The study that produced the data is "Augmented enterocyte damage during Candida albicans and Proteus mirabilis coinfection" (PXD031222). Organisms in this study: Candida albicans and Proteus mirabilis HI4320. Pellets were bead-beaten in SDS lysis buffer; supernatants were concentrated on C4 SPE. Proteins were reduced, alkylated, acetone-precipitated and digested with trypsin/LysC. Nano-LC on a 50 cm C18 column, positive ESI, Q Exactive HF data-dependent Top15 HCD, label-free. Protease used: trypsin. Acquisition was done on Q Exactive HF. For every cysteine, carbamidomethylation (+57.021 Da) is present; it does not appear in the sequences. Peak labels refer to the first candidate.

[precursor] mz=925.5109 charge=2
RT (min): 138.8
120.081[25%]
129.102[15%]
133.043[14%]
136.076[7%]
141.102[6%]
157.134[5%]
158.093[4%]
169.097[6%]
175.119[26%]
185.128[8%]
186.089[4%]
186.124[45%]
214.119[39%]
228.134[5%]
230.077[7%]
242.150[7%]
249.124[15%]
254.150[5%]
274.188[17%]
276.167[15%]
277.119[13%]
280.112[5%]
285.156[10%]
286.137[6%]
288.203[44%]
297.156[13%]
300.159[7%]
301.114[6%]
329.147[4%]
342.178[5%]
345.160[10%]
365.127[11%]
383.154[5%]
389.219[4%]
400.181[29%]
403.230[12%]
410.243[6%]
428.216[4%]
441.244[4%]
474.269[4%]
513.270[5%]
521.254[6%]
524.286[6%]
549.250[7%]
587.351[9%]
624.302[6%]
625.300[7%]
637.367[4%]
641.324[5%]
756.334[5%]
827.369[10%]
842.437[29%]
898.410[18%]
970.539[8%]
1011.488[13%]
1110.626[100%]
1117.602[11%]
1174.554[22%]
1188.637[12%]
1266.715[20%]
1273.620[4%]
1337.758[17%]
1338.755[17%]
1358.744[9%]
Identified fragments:
141.10,internal PA-28
158.09,y1-17
169.10,internal PA
175.12,y1
186.12,a2
214.12,b2
228.13,internal IN
242.15,internal QI
254.15,internal GVP
274.19,y2
285.16,b3
297.16,internal PAQ
383.15,b4-17
400.18,b4
403.23,y3
410.24,internal PAQI
428.22,internal NIAE
474.27,y4
513.27,b5
524.29,internal PAQIN
587.35,y5
624.30,b7-17
637.37,internal PAQINI
641.32,b7
1110.63,y10
1266.72,y12
1337.76,y13
1338.76,y13 iso1
1358.74,b14-18
Peptide matches:
* NVADIAGVPAQINIAEVR, secure
Calculated monoisotopic mass: 1849.0058 Da
Bond coverage: 12 of 17
Organism: Proteus mirabilis
Order taken from the database: N1-V2, P9-N13
Likely interfering peptide: IACFGLAFKPNIDDLR/2 at m/z 925.49, with b2 185.13, y2 288.20, b3 345.16, b5 549.25, y7 842.44, y9 1117.60, y10 1188.64